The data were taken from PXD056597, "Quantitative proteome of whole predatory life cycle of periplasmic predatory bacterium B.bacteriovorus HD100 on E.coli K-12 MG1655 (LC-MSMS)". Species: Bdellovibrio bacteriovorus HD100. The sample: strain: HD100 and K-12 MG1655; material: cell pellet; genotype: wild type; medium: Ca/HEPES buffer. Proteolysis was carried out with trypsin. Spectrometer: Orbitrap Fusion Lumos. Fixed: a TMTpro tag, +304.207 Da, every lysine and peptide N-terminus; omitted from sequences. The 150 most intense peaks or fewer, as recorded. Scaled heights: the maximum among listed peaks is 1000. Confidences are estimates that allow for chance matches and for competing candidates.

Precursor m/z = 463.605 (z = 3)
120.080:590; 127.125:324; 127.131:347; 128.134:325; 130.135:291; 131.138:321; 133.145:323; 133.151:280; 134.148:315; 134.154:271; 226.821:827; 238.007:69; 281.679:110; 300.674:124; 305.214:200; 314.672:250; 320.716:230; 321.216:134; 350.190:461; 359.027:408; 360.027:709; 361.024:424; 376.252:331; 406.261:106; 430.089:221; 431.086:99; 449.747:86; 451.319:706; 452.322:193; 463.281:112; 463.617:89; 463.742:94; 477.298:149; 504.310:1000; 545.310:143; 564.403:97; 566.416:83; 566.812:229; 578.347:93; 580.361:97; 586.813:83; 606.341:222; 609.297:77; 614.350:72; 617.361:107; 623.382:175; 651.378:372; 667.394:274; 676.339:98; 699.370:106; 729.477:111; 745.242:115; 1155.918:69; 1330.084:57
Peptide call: AQFASEK, probability 98%
PTMs: only the fixed ones | Share of listed intensity explained: 52% | Bonds covered: 6 of 6 | Protein: DNA recombination protein rmuC (Bd0545, Q6MQC9) | Residues: 31-37 | Organism: Bdellovibrio bacteriovorus | Neutral mass: 1387.793 Da | Order taken from the database: none
Interpreted peaks: 504.310 -> b2, 451.319 -> y1, 120.080 -> immonium F, 651.378 -> b3, 127.131 -> reporter ion, 376.252 -> b1, 128.134 -> reporter ion, 127.125 -> reporter ion, 133.145 -> reporter ion, 131.138 -> reporter ion, 134.148 -> reporter ion, 130.135 -> reporter ion, 133.151 -> reporter ion, 667.394 -> y3, 134.154 -> reporter ion, 305.214 -> intact tag, 452.322 -> y1 iso1, 623.382 -> a3, 281.679 -> y2-18(2+), 580.361 -> y2